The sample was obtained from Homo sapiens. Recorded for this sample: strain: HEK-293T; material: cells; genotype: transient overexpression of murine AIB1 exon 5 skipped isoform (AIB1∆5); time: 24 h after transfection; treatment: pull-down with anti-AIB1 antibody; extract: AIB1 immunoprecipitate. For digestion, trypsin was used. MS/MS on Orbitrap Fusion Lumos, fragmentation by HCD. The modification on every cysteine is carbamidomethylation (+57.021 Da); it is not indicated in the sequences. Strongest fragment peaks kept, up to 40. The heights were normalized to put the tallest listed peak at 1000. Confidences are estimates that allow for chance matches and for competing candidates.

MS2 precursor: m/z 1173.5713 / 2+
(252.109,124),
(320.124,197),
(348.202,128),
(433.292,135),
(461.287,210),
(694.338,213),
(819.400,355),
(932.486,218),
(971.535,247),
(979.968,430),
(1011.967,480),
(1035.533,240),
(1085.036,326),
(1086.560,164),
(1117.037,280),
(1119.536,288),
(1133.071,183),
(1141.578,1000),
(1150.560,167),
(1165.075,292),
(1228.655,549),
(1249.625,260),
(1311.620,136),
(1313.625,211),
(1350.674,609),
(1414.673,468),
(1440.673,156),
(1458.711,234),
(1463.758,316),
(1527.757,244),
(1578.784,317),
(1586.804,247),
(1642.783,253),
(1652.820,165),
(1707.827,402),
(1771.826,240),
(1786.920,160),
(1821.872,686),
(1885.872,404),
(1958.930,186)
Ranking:
1) IPIHNEDITYDELVLMM(ox)QR, 55%
2) IPIHNEDITYDELVLM(ox)MQR, 35%
Positional isomers that this scan does not fully resolve.
Taxon: Homo sapiens
Observed mass: 2345.128 Da
Annotation (first sequence): 1141.578 prec-CH4SO++, 1821.872 y15-CH4SO, 1350.674 y11-CH4SO, 1011.967 y16++, 1414.673 y11, 979.968 y16-CH4SO++, 1885.872 y15, 1707.827 y14-CH4SO, 819.400 b7, 1085.036 y18-CH4SO++, 1578.784 y13-CH4SO, 1463.758 y12-CH4SO, 1165.075 prec-NH3++, 1117.037 y18++, 1249.625 y10-CH4SO, 1642.783 y13, 971.535 y8-CH4SO, 1527.757 y12, 1035.533 y8, 1771.826 y14, 932.486 b8, 694.338 y5, 1313.625 y10, 461.287 b4, 1958.930 y16-CH4SO, 1150.560 y9, 1652.820 b14, 1086.560 y9-CH4SO, 1440.673 b12, 1311.620 b11, 433.292 a4, 348.202 int. PIH
Looks chimeric with: NGFIQSLKDDPSQSANLLAEAK [z=2] - 1228.655 y12, 1458.711 y14, 1586.804 y15, 1786.920 y17